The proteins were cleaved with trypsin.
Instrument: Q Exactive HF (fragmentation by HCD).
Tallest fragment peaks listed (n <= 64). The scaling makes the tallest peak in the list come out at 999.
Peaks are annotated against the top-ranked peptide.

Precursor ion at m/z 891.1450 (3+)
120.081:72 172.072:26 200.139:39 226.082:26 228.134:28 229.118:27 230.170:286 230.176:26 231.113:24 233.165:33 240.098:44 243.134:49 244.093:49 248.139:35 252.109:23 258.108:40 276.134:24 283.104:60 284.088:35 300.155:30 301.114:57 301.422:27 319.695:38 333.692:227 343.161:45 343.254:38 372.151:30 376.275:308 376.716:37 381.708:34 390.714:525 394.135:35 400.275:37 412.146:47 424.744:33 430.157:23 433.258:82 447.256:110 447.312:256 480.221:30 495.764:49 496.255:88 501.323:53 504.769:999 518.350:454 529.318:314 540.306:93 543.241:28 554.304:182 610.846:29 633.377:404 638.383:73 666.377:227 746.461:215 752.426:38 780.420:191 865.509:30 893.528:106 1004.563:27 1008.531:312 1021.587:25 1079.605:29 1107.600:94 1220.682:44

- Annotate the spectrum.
    120.081 immonium F
  200.139 int NI-CO
  226.082 int EGG-H2O
  228.134 int NI
  229.118 int ID
  230.170 whole tag
  240.098 int EQ-H2O
  243.134 int LE
  244.093 int EGG
  248.139 int QF-CO
  252.109 int HN
  258.108 int EQ
  276.134 int QF
  300.155 int LEG
  333.692 b4^2+
  343.161 int NID
  343.254 b1
  372.151 int GGEQ
  376.275 y1
  381.708 b5-H2O^2+
  390.714 b5^2+
  400.275 b2
  447.256 b6^2+
  480.221 int HNID
  495.764 b7-H2O^2+
  496.255 b7-NH3^2+
  501.323 a3
  504.769 b7^2+
  529.318 b3
  540.306 y7^2+
  554.304 b8^2+
  610.846 b9^2+
  638.383 a4
  666.377 b4
  752.426 a5
  780.420 b5
  1008.531 b7
  1079.605 a8
  1107.600 b8
  1220.682 b9

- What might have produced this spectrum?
  (tmt)-LGEHNIDVLEGGEQFIDAEK(tmt) [90%]

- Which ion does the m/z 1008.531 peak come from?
  The ion observed at m/z 1008.531 is b7. It represents the first 7 residues (LGEHNID), charge 1+.

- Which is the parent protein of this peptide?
  RIKEN cDNA 1810009J06 gene (1810009J06Rik, Q9CPN7), residues 74 to 93 (other genes whose proteins hold it: 2).

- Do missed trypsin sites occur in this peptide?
  It has none.